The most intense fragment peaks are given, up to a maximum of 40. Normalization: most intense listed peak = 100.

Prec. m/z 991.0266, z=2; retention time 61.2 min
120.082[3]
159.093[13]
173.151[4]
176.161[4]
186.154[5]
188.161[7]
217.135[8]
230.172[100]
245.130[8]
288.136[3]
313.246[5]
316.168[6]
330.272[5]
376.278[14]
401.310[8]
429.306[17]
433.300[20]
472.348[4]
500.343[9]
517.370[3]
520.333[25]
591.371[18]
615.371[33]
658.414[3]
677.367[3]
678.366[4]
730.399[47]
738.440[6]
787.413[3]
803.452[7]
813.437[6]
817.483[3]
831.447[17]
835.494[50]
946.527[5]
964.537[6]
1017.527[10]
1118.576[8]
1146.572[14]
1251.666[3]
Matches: {"K(+229.16)AADDTWEPFASGK(+229.16)": "very high"}
Modifications: a TMT 6/10/11-plex tag on K1 and a TMT 6/10/11-plex tag on K14 | Precursor mass error: +1.4 ppm | Share of listed intensity explained: 92% | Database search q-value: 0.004 | Protein: Transthyretin (TTR, P02766) | Organism: Homo sapiens | Neutral mass: 1980.039 Da | Order not shown by the fragments: K1-A2
Explained peaks: 120.082: imm(F); 159.093: imm(W); 217.135: int. PF-CO; 230.172: whole tag; 245.130: int. PF; 288.136: int. TW; 316.168: int. PFA; 330.272: a(1); 376.278: y(1); 401.310: a(2); 429.306: b(2); 433.300: y(2); 472.348: a(3); 500.343: b(3); 520.333: y(3); 591.371: y(4); 615.371: b(4); 730.399: b(5); 738.440: y(5); 803.452: a(6); 813.437: b(6)-H2O; 817.483: y(6)-H2O; 831.447: b(6); 835.494: y(6); 946.527: y(7)-H2O; 964.537: y(7); 1017.527: b(7); 1118.576: a(8); 1146.572: b(8); 1251.666: y(9)

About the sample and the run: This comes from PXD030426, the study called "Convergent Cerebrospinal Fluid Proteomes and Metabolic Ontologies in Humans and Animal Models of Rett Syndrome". Organisms in this study: Homo sapiens and Rattus norvegicus. The protease used was trypsin. MS2 spectra: HCD, acquired on Orbitrap Fusion Lumos.